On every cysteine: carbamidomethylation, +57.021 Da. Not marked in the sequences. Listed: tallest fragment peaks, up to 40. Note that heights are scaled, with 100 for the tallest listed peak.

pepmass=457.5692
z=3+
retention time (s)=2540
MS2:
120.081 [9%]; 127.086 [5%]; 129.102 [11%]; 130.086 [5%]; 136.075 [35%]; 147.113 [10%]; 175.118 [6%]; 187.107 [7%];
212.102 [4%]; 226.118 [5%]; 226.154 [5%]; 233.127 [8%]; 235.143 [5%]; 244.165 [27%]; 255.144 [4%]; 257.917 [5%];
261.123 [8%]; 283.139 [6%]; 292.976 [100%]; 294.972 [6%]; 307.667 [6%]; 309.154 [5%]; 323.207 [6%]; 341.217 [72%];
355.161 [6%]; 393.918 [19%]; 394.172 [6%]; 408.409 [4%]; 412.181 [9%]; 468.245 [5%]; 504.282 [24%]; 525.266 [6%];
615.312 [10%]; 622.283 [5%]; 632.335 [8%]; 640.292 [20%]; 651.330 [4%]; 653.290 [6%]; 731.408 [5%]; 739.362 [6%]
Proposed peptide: GPGAELDVQYPPK [high]
Molecular formula: C62H95N15O20; Matched intensity: 64%; Neutral mass: 1369.686 Da
Peaks accounted for:
147.113 → y1
244.165 → y2
341.217 → y3
504.282 → y4
632.335 → y5
731.408 → y6
212.102 → b3
283.139 → b4
412.181 → b5
525.266 → b6
640.292 → b7
739.362 → b8
129.102 → y1-H2O
130.086 → y1-NH3
226.154 → y2-H2O
323.207 → y3-H2O
615.312 → y5-NH3
394.172 → b5-H2O
622.283 → b7-H2O
127.086 → a2
255.144 → a4
226.118 → internal PGA
233.127 → internal YP-CO
261.123 → internal YP
355.161 → internal PGAE
468.245 → internal PGAEL
136.075 → immonium Y

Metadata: Species sampled: Homo sapiens. Proteins were cut into peptides with trypsin. The peptide ions were fragmented by HCD.